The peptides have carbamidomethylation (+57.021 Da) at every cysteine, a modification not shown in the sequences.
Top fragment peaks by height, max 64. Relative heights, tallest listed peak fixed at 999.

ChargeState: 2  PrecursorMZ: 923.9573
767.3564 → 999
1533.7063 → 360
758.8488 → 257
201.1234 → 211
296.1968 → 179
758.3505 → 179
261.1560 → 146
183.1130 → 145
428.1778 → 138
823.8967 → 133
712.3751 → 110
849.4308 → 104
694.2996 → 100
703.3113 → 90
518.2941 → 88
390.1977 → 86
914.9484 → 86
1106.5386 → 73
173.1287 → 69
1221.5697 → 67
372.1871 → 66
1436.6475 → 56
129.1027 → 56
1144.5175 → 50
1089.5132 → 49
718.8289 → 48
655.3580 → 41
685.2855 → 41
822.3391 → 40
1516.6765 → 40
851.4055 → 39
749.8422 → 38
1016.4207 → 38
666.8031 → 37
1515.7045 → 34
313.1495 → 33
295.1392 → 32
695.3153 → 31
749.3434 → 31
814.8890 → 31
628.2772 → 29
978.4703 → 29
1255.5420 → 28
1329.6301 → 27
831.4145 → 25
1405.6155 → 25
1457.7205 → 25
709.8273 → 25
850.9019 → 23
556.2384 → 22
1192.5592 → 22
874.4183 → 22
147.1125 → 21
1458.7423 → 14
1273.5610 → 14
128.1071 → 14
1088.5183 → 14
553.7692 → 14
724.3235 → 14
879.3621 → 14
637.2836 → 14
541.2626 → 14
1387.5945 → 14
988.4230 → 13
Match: VTIPSQDQEHGHKENK - very high
PTMs: none
Formula: C77H123N25O28
Calculated mass: 1845.8969 Da
Protein: Semenogelin-2 (SEMG2, Q02383)
Protein positions: 450-465
Protein's organism: Homo sapiens
Measured neutral mass: 1845.900 Da
Order not fixed by the main ion series: S5-Q6
Labelled peaks: 147.1125 y1, 261.1560 y2, 390.1977 y3, 518.2941 y4, 655.3580 y5, 712.3751 y6, 849.4308 y7, 978.4703 y8, 1106.5386 y9, 553.7692 y9(2+), 1221.5697 y10, 1436.6475 y12, 718.8289 y12(2+), 1533.7063 y13, 767.3564 y13(2+), 823.8967 y14(2+), 874.4183 y15(2+), 201.1234 b2, 1192.5592 b11, 1329.6301 b12, 1457.7205 b13, 850.9019 b15(2+), 129.1027 y1-18, 372.1871 y3-18, 831.4145 y7-18, 1088.5183 y9-18, 1089.5132 y9-17, 666.8031 y11-17(2+), 709.8273 y12-18(2+), 1515.7045 y13-18, 1516.6765 y13-17, 758.3505 y13-18(2+), 758.8488 y13-17(2+), 814.8890 y14-18(2+), 183.1130 b2-18, 296.1968 b3-18, 173.1287 a2, 914.9484 p-18(2+), 295.1392 int. PSQ-18, 313.1495 int. PSQ, 428.1778 int. PSQD, 556.2384 int. PSQDQ, 851.4055 b15(2+) iso1

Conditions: Species of origin: Homo sapiens. The sample: material: seminal plasma. Ions fragmented via HCD.